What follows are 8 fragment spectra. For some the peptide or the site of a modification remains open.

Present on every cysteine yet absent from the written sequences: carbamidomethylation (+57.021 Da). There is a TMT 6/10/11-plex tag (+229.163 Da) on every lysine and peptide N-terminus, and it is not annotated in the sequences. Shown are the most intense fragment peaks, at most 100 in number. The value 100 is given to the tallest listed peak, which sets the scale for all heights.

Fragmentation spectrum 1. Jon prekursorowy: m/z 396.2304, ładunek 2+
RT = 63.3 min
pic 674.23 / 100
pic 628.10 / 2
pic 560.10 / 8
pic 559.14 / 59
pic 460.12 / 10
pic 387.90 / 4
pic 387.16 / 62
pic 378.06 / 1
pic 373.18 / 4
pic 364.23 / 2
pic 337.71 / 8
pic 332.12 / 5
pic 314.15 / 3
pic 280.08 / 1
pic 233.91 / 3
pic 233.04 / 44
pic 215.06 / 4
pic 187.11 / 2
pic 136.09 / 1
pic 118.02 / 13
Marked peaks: nothing assigned
ID: no peptide assigned

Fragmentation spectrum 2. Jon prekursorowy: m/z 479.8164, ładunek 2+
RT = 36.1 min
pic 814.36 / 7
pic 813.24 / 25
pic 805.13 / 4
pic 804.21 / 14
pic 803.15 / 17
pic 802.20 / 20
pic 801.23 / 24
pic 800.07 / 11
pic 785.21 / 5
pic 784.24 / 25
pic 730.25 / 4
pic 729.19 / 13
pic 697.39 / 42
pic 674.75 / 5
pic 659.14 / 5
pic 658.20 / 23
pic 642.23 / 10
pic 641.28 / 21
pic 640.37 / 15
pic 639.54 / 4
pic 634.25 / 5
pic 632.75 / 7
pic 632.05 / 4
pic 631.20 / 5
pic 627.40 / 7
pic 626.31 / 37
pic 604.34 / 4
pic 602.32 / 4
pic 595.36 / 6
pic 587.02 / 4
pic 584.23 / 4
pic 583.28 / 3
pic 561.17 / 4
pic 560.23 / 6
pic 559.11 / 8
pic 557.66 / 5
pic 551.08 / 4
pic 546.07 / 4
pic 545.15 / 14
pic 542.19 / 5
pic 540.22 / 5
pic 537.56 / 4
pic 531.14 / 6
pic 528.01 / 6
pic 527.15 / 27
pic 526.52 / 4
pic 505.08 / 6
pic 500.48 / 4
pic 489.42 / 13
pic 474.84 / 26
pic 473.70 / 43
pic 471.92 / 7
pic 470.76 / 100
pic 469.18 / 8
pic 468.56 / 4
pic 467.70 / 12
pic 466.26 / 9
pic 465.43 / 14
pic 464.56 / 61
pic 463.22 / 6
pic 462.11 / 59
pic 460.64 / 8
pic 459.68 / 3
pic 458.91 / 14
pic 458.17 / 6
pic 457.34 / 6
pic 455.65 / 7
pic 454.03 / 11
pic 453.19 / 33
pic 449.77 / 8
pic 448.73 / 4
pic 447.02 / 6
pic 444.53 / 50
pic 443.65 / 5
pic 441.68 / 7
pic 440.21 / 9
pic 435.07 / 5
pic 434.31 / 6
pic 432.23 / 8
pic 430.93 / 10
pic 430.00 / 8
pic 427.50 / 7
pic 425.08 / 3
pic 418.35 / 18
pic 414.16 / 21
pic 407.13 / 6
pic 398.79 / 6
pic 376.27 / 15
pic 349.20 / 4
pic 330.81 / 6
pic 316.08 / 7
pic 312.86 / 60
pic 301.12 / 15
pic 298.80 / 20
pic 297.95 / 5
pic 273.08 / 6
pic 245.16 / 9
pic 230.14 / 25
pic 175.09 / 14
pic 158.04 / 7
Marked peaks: 175.09 [y1]; 301.12 [b1]; 316.08 [y3-NH3]; 414.16 [b2]; 432.23 [y4]; 470.76 [prec-H2O^2]; 527.15 [b3 or y5-H2O]; 545.15 [y5]; 546.07 [y5 M+1]; 626.31 [b4]; 627.40 [b4 M+1]; 641.28 [y6-NH3]; 642.23 [y6-NH3 M+1]; 658.20 [y6]; 659.14 [y6 M+1]; 697.39 [b5]
ID: ALIVASR
Conf.: medium

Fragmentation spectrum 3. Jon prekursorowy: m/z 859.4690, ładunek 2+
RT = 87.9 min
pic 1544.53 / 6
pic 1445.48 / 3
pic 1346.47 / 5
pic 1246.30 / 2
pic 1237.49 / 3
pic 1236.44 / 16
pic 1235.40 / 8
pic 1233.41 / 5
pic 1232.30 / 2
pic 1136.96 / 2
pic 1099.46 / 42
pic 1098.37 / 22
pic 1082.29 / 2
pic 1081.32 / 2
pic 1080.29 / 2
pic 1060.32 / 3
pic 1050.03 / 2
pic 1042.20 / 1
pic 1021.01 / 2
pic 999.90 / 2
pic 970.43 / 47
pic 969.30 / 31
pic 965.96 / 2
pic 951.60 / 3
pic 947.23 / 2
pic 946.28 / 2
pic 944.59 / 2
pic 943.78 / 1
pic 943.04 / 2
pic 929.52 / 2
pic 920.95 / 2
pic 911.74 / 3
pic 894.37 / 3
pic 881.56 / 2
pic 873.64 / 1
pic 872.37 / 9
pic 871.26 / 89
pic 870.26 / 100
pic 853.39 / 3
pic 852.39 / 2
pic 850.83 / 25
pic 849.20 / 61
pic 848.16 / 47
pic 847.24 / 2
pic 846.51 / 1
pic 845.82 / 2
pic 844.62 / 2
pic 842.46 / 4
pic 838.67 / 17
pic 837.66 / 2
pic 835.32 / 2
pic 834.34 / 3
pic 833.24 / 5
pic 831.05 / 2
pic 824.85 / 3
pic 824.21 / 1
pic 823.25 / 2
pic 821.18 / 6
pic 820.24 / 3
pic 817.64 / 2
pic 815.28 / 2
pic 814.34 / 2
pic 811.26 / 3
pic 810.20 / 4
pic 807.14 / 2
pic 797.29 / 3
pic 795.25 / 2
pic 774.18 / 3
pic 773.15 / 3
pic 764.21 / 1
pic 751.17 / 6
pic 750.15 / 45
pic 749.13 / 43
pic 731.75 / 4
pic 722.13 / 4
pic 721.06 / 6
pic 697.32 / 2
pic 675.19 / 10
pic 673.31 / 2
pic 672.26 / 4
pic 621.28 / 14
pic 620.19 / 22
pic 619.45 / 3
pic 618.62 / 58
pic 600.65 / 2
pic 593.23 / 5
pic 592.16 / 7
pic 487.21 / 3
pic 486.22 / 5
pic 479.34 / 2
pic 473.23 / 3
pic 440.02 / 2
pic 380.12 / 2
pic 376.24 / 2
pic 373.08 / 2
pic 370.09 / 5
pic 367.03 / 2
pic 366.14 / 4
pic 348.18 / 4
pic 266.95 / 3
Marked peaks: nothing assigned
ID: no confident match

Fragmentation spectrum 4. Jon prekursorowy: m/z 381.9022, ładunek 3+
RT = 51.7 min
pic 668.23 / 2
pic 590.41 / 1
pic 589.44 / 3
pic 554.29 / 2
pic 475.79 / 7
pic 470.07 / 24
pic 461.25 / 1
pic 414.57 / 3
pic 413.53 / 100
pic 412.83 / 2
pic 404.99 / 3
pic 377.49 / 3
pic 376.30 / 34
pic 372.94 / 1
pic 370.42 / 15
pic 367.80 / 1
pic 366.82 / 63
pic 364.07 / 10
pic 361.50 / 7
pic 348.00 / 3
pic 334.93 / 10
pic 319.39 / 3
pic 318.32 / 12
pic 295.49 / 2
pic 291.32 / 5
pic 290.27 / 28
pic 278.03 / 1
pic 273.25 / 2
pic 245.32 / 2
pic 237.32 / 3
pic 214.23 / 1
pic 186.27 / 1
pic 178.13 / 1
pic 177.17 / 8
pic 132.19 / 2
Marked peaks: nothing assigned
ID: unidentified

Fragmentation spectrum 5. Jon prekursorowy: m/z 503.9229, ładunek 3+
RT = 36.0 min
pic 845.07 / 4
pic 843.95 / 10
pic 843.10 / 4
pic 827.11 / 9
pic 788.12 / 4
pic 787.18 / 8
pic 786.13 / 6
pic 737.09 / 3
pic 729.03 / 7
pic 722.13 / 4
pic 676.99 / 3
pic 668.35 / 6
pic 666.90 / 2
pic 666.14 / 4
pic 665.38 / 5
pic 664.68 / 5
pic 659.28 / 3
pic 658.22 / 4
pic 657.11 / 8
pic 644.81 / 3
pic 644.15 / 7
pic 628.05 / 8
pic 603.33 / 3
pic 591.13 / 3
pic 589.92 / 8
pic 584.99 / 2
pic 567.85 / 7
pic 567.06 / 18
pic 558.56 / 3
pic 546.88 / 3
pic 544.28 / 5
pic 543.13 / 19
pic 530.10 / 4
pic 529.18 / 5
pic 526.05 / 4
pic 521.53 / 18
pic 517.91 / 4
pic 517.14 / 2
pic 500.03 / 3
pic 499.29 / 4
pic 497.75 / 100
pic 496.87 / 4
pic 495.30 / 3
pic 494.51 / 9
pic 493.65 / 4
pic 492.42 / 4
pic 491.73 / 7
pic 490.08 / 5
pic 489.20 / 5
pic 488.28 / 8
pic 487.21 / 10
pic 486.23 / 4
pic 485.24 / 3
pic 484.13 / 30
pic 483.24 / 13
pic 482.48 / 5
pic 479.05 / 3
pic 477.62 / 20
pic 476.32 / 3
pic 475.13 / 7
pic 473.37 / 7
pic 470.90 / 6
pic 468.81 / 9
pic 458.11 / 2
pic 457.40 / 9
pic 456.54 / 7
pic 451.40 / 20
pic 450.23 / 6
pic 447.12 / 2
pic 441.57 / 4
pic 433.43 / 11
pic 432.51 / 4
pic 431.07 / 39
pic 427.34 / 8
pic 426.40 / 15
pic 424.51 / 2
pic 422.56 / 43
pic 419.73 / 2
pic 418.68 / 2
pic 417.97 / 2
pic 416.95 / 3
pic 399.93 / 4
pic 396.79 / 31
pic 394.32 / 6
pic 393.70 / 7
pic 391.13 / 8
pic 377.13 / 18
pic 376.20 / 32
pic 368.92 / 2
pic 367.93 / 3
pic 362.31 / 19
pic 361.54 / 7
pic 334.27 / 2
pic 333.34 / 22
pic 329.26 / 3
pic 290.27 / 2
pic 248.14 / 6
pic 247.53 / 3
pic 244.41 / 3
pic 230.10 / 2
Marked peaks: nothing assigned
ID: unknown

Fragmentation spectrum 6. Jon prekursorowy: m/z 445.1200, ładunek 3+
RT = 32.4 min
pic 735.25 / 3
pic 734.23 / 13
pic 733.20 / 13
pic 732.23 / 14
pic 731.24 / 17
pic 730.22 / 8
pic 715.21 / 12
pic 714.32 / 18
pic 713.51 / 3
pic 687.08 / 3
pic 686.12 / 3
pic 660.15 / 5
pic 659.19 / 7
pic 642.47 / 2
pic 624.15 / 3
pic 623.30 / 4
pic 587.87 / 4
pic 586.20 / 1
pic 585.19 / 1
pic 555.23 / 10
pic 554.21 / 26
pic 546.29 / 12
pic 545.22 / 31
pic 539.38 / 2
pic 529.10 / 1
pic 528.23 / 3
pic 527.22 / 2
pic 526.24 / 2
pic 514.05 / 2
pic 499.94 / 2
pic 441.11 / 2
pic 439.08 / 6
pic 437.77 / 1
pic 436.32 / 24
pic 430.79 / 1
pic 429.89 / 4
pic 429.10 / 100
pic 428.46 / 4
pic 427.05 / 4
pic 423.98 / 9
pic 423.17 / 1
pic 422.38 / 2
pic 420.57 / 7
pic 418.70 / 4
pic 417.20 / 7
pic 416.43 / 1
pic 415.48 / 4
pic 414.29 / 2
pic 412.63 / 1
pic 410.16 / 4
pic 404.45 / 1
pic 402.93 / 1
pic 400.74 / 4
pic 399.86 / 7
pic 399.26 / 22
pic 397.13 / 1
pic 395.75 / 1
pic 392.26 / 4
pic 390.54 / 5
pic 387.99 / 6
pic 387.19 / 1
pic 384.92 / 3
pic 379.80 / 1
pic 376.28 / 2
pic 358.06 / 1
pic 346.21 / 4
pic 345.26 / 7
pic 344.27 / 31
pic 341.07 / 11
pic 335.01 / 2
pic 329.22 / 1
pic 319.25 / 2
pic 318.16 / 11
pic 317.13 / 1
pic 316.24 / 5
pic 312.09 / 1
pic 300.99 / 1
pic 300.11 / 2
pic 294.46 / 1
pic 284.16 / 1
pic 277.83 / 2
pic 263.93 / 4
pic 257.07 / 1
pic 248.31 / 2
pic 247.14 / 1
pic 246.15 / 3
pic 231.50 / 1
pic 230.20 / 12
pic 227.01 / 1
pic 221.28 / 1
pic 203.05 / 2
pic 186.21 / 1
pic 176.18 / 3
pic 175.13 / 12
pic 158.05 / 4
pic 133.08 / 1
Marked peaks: nothing assigned
ID: no confident match

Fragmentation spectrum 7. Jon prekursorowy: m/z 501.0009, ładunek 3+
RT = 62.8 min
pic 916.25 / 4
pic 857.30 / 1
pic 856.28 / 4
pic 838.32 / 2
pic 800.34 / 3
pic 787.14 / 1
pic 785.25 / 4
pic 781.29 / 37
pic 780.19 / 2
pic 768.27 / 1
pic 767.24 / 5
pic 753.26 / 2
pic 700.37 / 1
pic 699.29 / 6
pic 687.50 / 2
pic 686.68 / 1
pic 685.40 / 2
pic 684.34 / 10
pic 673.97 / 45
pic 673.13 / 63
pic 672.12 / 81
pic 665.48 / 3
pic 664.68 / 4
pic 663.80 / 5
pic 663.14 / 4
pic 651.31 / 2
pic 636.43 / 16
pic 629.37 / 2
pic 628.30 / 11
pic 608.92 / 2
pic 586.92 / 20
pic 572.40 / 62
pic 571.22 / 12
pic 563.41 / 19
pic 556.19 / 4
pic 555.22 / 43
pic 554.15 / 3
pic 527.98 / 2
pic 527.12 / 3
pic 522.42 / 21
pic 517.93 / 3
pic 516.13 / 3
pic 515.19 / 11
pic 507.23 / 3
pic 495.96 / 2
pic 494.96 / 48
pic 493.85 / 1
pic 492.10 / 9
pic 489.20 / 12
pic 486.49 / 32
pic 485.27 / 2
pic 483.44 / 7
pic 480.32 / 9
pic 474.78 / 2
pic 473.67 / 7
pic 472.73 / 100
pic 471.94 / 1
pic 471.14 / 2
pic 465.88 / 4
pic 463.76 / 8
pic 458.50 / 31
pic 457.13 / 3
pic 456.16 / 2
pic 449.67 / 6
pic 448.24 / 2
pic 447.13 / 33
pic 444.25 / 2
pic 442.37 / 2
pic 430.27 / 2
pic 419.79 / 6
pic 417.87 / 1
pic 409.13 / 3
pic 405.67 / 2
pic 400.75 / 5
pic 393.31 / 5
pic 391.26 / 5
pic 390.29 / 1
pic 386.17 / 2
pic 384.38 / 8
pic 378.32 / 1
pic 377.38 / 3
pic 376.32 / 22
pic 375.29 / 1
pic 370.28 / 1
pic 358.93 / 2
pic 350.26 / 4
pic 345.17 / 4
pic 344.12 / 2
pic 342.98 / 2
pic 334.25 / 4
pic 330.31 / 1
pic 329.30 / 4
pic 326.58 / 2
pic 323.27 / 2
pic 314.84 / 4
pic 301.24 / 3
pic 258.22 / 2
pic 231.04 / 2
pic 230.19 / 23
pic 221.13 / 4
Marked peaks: 301.24 [a1]; 329.30 [b1]; 376.32 [y1]; 377.38 [y1 M+1]; 458.50 [b2]; 465.88 [y6^2]; 494.96 [prec-H2O^3]; 515.19 [y2-NH3]; 516.13 [y2-NH3 M+1]; 522.42 [y7^2]; 563.41 [b8^2]; 571.22 [b3]; 586.92 [y8^2]; 628.30 [y3-NH3]; 629.37 [y3-NH3 M+1]; 684.34 [b4]; 685.40 [b4 M+1]
ID: VEILTALRK
Conf.: fairly high

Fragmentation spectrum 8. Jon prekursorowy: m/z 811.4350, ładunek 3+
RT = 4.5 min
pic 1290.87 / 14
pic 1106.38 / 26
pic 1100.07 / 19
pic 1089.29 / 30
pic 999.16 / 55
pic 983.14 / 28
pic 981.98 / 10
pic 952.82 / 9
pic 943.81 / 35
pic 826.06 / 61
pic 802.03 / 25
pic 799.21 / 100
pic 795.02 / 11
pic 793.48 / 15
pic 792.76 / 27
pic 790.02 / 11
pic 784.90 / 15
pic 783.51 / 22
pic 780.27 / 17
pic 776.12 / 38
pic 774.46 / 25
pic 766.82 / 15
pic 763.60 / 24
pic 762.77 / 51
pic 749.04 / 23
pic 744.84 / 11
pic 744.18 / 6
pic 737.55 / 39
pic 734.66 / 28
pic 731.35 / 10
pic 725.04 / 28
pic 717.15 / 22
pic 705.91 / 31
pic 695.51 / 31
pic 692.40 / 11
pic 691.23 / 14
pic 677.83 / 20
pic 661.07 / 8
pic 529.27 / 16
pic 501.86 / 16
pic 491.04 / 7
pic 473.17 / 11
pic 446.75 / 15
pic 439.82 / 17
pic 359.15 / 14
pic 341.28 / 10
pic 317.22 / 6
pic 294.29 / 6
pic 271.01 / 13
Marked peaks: nothing assigned
ID: unidentified

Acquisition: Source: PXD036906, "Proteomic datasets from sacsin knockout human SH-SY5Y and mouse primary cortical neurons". The sample was prepared from Mus musculus. The protease used was trypsin. Tandem mass spectra were obtained by CID. Fragments were measured at unit resolution, so match them within 0.5 m/z.